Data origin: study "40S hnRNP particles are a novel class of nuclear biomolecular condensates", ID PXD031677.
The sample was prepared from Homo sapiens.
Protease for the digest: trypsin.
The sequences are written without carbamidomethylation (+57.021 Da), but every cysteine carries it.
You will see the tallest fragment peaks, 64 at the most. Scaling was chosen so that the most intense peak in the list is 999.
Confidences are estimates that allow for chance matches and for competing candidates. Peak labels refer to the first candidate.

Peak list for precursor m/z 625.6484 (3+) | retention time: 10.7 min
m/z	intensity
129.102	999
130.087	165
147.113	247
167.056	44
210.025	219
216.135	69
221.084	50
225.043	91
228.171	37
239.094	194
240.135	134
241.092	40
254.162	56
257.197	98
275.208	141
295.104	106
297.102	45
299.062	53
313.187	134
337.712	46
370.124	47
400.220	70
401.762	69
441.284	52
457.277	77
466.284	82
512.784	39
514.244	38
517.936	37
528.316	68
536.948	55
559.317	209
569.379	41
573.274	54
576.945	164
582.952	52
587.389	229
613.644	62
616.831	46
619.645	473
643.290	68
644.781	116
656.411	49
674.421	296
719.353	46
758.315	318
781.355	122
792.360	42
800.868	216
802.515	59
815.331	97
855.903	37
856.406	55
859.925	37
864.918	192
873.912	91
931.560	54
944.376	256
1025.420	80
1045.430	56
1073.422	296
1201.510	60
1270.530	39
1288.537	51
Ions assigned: 147.113: y1, 275.208: y2, 587.389: y5, 674.421: y6, 337.712: y6 2+, 802.515: y7, 401.762: y7 2+, 931.560: y8, 466.284: y8 2+, 559.317: y10 2+, 616.831: y11 2+, 859.925: y15 2+, 254.162: b2, 514.244: b4, 643.290: b5, 758.315: b6, 815.331: b7, 944.376: b8, 1073.422: b9, 1201.510: b10, 1288.537: b11, 644.781: b11 2+, 800.868: b14 2+, 864.918: b15 2+, 129.102: y1-H2O, 130.087: y1-NH3, 257.197: y2-H2O, 569.379: y5-H2O, 656.411: y6-H2O, 457.277: y8-H2O 2+, 1270.530: b11-H2O, 792.360: b14-NH3 2+, 855.903: b15-H2O 2+, 856.406: b15-NH3 2+, 1045.430: a9, 619.645: parent-H2O 3+, 216.135: internal KS, 313.187: internal KSP, 400.220: internal KSPS, 441.284: internal PSKK
Top hit: RPMEEDGEEKSPSKKK (confidence 0.99)
Mods: none
Formula: C77H131N23O29S
Calculated monoisotopic mass: 1873.9204 Da
Bond coverage: 12 of 15
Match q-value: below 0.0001
From protein: Interleukin enhancer-binding factor 3 (ILF3, Q12906)
Protein's organism: Homo sapiens
Measured neutral mass: 1873.923 Da
Order not shown by the fragments: M3-E4, P12-K14